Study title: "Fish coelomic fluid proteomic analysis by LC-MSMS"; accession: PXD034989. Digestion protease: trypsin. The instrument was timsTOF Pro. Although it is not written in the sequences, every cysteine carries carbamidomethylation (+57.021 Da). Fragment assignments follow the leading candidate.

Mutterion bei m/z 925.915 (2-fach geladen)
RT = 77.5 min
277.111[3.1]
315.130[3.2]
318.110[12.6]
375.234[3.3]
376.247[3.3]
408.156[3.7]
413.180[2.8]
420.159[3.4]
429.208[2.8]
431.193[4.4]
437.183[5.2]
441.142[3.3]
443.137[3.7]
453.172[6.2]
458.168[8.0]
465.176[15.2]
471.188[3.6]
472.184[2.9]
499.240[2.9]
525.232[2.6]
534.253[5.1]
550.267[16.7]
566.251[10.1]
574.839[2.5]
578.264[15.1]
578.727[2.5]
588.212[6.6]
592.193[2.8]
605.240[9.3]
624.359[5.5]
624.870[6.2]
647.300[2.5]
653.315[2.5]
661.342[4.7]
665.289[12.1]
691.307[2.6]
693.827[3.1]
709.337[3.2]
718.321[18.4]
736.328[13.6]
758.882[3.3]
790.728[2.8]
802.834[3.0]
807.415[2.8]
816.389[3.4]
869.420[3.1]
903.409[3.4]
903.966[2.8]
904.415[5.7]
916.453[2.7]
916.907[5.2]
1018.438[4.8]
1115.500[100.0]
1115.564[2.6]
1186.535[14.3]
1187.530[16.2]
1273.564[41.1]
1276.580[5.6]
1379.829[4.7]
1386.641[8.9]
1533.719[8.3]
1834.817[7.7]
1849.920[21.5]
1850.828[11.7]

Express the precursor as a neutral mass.
1849.815 Da, found by subtracting 1.00728 from the m/z and multiplying the difference by 2.

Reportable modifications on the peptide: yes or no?
None to report.

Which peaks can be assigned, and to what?
318.110 b(3), 375.234 y(3), 408.156 int. MEF, 437.183 a(4), 465.176 b(4), 550.267 a(5), 578.264 b(5), 653.315 y(5), 665.289 b(6), 693.827 y(12)²⁺, 718.321 b(7)-H2O, 736.328 b(7), 816.389 y(6), 903.409 y(7), 916.907 precursor-H2O²⁺, 1018.438 y(8), 1115.500 y(9), 1186.535 y(10), 1187.530 y(10)+i, 1273.564 y(11), 1386.641 y(12), 1533.719 y(13), 1850.828 precursor

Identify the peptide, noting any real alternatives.
GMEFLSAPDSYYDSLR (0.99)